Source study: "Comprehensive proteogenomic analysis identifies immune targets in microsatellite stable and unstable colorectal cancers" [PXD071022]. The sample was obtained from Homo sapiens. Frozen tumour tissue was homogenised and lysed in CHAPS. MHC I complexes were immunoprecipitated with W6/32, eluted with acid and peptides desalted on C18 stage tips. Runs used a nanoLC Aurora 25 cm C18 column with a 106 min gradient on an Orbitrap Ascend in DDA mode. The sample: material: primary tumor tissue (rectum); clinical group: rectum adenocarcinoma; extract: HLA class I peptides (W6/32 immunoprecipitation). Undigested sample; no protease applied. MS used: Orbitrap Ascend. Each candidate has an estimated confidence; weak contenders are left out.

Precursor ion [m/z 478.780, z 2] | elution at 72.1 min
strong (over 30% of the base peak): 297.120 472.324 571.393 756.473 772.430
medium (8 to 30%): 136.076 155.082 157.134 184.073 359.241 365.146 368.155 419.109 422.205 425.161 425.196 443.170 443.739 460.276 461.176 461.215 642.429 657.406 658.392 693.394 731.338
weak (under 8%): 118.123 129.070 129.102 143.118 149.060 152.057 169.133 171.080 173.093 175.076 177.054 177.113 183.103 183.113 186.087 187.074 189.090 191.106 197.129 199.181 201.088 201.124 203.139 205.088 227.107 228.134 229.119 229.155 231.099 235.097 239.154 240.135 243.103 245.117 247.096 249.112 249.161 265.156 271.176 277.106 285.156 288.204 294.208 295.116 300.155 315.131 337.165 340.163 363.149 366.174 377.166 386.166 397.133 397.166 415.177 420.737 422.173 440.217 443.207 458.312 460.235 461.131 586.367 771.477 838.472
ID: EANAVLARL, probability 99%
Matched intensity: 42%
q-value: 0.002
Protein match: RalBP1-associated Eps domain-containing protein 2 (REPS2, Q8NFH8)
Organism: Homo sapiens
Matched peaks:
| m/z | ion |
|---|---|
| 173.093 | a2 |
| 186.087 | int. AN |
| 201.088 | b2 |
| 271.176 | y2-NH3 |
| 285.156 | int. NAV |
| 288.204 | y2 |
| 297.120 | b3-H2O |
| 315.131 | b3 |
| 359.241 | y3 |
| 368.155 | b4-H2O |
| 386.166 | b4 |
| 472.324 | y4 |
| 571.393 | y5 |
| 642.429 | y6 |
| 756.473 | y7 |